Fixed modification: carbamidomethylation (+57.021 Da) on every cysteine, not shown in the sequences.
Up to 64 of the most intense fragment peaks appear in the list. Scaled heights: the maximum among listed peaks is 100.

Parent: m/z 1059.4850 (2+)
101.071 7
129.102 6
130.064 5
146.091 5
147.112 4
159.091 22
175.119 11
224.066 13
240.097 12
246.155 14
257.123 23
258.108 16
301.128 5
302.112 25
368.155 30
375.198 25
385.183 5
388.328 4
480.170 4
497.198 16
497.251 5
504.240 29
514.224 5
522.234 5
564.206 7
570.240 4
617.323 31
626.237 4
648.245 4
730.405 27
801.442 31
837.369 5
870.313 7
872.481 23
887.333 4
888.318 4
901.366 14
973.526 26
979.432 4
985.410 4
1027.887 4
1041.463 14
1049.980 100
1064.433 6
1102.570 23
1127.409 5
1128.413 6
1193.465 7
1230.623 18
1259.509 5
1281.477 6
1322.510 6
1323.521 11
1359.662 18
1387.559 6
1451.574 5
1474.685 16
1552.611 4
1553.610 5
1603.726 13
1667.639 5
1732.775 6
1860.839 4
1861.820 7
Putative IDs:
#1 QQQEEDEQETAALLEEAR with an M+1 precursor 90%
Modified residues: none
Molecular formula: C85H137N25O38
Theoretical neutral mass: 2115.9556 Da
Backbone bonds with an ion: 16 of 17
Source protein: Splicing factor YJU2 (YJU2, Q9BW85)
Position in protein: 186-203
Identified fragments:
prec-H2O^2+: 1049.980
y5: 617.323
y7: 801.442
b3-NH3: 368.155
y4: 504.240
y6: 730.405
y9: 973.526
y3: 375.198
y10: 1102.570
y8: 872.481
b2: 257.123
y12: 1359.662
y11: 1230.623
y13: 1474.685
int(QE): 258.108
b4-NH3: 497.198
y2: 246.155
y14: 1603.726
b2-NH3: 240.097
y1: 175.119
b7-NH3: 870.313
a1: 101.071
b12: 1387.559
y15: 1732.775
b9-NH3 isotope: 1128.413
b4: 514.224
b9-NH3: 1127.409
b3: 385.183
b7: 887.333
b5-NH3: 626.237
y16: 1860.839

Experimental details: The sample derives from Homo sapiens. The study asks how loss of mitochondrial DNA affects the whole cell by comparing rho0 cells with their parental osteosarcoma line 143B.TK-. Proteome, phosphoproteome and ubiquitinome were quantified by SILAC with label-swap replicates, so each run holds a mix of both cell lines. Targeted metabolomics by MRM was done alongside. The sample: material: cells; strain: 143B.TK- and its rho0 derivative (mixed); method: SILAC labelling, Q Exactive; silac mix: rho0 cells versus parental 143B.TK- cells; fraction: pH 3. Digestion enzyme: trypsin. MS2 fragmentation method: HCD.